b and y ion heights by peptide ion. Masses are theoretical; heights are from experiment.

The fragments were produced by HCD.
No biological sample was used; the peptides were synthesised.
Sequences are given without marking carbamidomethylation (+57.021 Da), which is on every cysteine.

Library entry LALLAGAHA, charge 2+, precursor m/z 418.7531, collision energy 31
1) 185.128 = 92 [b2]
2) 227.114 = 100 [y2]
3) 298.151 = 11 [y3]
4) 298.213 = 31 [b3]
5) 355.172 = 38 [y4]
6) 426.210 = 86 [y5]
7) 539.294 = 57 [y6]
8) 652.378 = 35 [y7]
9) 723.415 = 27 [y8]

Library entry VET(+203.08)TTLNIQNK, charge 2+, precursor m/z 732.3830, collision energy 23
1) 147.113 = 4 [y1]
2) 229.118 = 100 [b2]
3) 261.156 = 25 [y2]
4) 389.214 = 29 [y3]
5) 502.298 = 8 [y4]
6) 616.341 = 49 [y5]
7) 729.425 = 45 [y6]
8) 830.473 = 44 [y7]
9) 931.521 = 48 [y8]

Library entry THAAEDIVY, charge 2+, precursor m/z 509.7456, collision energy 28
1) 182.081 = 61 [y1]
2) 239.114 = 5 [b2]
3) 281.150 = 17 [y2]
4) 310.151 = 5 [b3]
5) 313.132 = 2 [b6++]
6) 369.674 = 2 [b7++]
7) 381.188 = 4 [b4]
8) 509.261 = 2 [y4]
9) 510.231 = 5 [b5]
10) 625.258 = 52 [b6]
11) 738.342 = 100 [b7]
12) 837.410 = 36 [b8]

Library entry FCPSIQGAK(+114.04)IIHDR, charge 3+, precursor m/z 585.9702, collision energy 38
1) 175.119 = 53 [y1]
2) 290.146 = 20 [y2]
3) 308.106 = 30 [b2]
4) 427.205 = 57 [y3]
5) 448.259 = 3 [y6++]
6) 483.778 = 5 [y7++]
7) 512.288 = 12 [y8++]
8) 540.289 = 56 [y4]
9) 576.318 = 10 [y9++]
10) 632.860 = 11 [y10++]
11) 653.373 = 43 [y5]
12) 665.353 = 5 [b11++]
13) 676.376 = 7 [y11++]
14) 724.902 = 13 [y12++]
15) 895.511 = 27 [y6]
16) 966.548 = 22 [y7]
17) 1023.569 = 100 [y8]
18) 1151.628 = 48 [y9]
19) 1264.712 = 8 [y10]
20) 1351.744 = 9 [y11]

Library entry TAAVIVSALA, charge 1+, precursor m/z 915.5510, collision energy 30
1) 173.092 = 16 [b2]
2) 244.129 = 39 [b3]
3) 343.198 = 100 [b4]
4) 456.282 = 69 [b5]
5) 555.350 = 13 [b6]
6) 642.382 = 12 [b7]
7) 713.419 = 13 [b8]

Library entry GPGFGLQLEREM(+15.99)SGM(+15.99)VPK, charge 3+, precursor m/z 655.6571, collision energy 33
1) 147.113 = 10 [y1]
2) 155.081 = 34 [b2]
3) 212.103 = 37 [b3]
4) 244.166 = 100 [y2]
5) 274.149 = 4 [y5++]
6) 343.234 = 6 [y3]
7) 359.171 = 8 [b4]
8) 416.193 = 3 [b5]
9) 529.277 = 2 [b6]
10) 533.755 = 2 [y9++]
11) 547.291 = 2 [y5]
12) 598.276 = 3 [y10++]
13) 634.323 = 3 [y6]
14) 654.818 = 8 [y11++]
15) 657.336 = 1 [b7]
16) 709.840 = 3 [b13++]
17) 718.847 = 9 [y12++]
18) 738.351 = 1 [b14++]
19) 775.389 = 5 [y13++]
20) 803.900 = 22 [y14++]
21) 811.869 = 3 [b15++]
22) 877.434 = 6 [y15++]
23) 905.945 = 14 [y16++]
24) 1066.502 = 1 [y9]
25) 1475.695 = 3 [b14]